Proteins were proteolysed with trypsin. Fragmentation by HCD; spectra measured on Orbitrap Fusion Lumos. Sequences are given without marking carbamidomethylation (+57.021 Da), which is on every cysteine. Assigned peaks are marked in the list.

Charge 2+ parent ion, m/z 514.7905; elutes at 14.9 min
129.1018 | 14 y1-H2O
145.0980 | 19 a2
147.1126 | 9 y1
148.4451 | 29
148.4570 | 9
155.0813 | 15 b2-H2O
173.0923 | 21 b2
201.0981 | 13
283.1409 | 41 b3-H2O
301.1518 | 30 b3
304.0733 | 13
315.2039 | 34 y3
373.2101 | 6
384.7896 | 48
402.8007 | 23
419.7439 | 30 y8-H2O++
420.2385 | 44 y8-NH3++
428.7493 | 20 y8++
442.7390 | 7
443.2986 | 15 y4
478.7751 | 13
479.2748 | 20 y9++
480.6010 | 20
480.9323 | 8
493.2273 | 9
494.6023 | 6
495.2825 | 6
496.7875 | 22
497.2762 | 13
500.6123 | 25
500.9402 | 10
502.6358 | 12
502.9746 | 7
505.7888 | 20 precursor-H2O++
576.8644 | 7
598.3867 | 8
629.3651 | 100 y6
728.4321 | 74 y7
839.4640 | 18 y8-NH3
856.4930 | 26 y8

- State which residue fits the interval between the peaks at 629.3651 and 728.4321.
  The match is valine (V): gap 99.0670, residue mass 99.0684.

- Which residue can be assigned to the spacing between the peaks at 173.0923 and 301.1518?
  Observed difference: 128.0595. Matching residue: glutamine (Q). Residue mass: 128.0586.

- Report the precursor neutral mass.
  Using (m/z − 1.00728) × 2, the mass is 1027.566 Da.

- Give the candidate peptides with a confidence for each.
  ATQVGEKPAK
Match confidence: 99%
Other possibilities: none found